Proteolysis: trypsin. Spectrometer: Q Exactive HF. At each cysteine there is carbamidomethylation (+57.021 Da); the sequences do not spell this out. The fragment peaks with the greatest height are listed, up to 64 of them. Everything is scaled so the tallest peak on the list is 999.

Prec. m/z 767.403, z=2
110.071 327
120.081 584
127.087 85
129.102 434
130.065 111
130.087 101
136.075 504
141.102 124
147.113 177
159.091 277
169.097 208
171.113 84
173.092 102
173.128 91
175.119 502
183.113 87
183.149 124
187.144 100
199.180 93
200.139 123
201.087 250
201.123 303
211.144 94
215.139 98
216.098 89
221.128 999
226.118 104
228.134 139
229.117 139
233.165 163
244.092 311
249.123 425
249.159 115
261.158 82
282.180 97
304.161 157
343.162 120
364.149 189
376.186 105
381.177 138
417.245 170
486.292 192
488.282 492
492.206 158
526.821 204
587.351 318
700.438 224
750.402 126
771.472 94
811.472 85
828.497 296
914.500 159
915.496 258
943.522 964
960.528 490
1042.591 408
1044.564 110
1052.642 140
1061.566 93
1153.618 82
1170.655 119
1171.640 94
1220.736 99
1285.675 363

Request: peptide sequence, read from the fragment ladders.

Charge 2+ and m/z 767.403 put the neutral mass of the precursor at 1532.791 Da.

y series, C-terminal end first, starting from the mass of water plus a proton (19.018):
y1 175.119: +156.101 = R
y2 304.161: +129.042 = E
y3 417.245: +113.084 = L/I
y4 488.282: +71.037 = A
y5 587.351: +99.069 = V
y6 700.438: +113.087 = L/I
y7 828.497: +128.059 = Q
y8 943.522: +115.025 = D
y9 1042.591: +99.069 = V
y10 1170.655: +128.064 = Q
y11 1285.675: +115.020 = D
Gap between the last y ion and the whole peptide (MH+): 248.12 = a gap consistent with F + T

Reading from the N-terminal end, the b series starts at a proton (1.007):
b2 249.123: +248.116 = a gap consistent with F + T
b3 364.149: +115.026 = D
b4 492.206: +128.057 = Q

Together the steps give [gap 248.116]DQVDQLVALER, with each open stretch written as its mass. L = Leu or Ile.

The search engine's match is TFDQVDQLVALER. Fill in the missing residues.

Gap 248.116 -> TF (248.116)
Calculated mass 1532.783 Da; observed 1532.791 Da.

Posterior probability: 0.90
Fragment annotation: 221.13 is a2; 943.52 is y8; 120.08 is immonium F; 175.12 is y1; 488.28 is y4; 249.12 is b2; 1042.59 is y9; 1285.68 is y11; 587.35 is y5; 244.09 is int DQ; 828.50 is y7; 700.44 is y6; 364.15 is b3; 417.25 is y3; 492.21 is b4; 304.16 is y2; 228.13 is int QV; 200.14 is int QV-CO; 343.16 is int DQV; 1170.66 is y10; 216.10 is int DQ-CO; 811.47 is y7-NH3; 171.11 is int VA; 1153.62 is y10-NH3